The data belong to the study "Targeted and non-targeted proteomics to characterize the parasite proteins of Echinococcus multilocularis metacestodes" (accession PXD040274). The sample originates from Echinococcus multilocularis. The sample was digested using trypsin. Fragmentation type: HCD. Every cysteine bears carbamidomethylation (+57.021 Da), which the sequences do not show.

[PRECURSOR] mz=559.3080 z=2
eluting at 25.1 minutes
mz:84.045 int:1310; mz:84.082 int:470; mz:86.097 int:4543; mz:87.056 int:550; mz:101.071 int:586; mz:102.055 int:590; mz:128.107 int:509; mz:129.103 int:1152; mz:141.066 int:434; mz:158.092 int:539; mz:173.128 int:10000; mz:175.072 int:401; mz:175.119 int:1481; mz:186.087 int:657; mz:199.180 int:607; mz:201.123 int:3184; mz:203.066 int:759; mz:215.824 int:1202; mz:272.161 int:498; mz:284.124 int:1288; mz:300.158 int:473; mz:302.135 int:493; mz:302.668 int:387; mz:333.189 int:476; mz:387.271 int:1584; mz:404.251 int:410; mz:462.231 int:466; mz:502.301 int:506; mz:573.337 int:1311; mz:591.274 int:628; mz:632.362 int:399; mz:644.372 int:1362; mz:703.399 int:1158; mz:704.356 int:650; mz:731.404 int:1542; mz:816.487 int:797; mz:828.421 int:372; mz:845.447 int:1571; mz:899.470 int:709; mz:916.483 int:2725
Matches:
- DSVLADLKEK	0.90
Modified residues: none | Elemental formula: C48H84N12O18 | Intensity explained: 29% | Cleavages seen: 5 of 9 | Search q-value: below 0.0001 | Source protein: alanine transaminase (EmuJ_000317500, A0A068XV98)
Explained peaks: 404.251 (y3), 632.362 (y5), 703.399 (y6), 816.487 (y7), 203.066 (b2), 302.135 (b3), 129.103 (y1-H2O), 284.124 (b3-H2O), 175.072 (a2), 300.158 (int. LAD), 84.045 (Imm-E-H2O), 84.082 (Imm-K-NH3), 86.097 (Imm-L/I), 102.055 (Imm-E)
Likely co-fragmented peptide: SIANSAADIVR (2+), giving 175.119 (y1), 201.123 (b2), 272.161 (b3), 387.271 (y3), 502.301 (y4), 573.337 (y5), 644.372 (y6), 731.404 (y7), 845.447 (y8), 916.483 (y9)